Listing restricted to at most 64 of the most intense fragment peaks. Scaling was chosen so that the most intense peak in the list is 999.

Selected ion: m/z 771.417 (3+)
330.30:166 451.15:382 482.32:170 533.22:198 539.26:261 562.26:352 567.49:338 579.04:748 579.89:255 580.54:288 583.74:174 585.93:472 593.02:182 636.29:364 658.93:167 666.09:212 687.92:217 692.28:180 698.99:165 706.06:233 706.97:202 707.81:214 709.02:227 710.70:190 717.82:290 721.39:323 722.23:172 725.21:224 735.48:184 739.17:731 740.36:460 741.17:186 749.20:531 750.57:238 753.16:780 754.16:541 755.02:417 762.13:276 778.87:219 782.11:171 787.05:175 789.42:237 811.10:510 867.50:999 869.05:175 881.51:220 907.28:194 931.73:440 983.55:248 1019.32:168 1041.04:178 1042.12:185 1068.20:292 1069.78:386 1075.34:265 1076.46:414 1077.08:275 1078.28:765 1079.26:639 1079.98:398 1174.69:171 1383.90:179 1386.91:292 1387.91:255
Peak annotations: 451.15 = y1+ +K(tmtpro); 579.04 = y2+ +Q; 692.28 = y3+ +I; 749.20 = y4+ +G; 585.93 = b8++; 636.29 = b9++ +T; 717.82 = b10++ +Y; 782.11 = b11++ +E; 811.10 = b12++ +G; 867.50 = b13++ +I; 931.73 = b14++ +Q; 579.89 = y2+ 13C
Peptide call: (tmtpro)-RPQ(deam)PEEGATYEGIQK(tmtpro)
Conf.: 60%
Alternative assignments: (tmtpro)-R(cit)PQPEEGATYEGIQK(tmtpro) (prob. 25%)
Too few site-determining ions to place the modification firmly.
Protein match: Cytosolic 10-formyltetrahydrofolate dehydrogenase (Aldh1l1, Q8R0Y6); Taxon: Mus musculus

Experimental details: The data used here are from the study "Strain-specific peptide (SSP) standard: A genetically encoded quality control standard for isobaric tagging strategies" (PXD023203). Organism of origin: Mus musculus. Experimental condition: material: liver; mixed channels: liver from 8 mouse strains (129S1/SvImJ, A/J, C57BL/6J, CAST/EiJ, NOD/ShiLtJ, NZO/HlLtJ, PWK/PhJ, WSB/EiJ). Proteolysis: trypsin. Tandem mass spectra were obtained on Orbitrap Eclipse by means of CID fragmentation. MS2 resolution: low (0.5 m/z tolerance).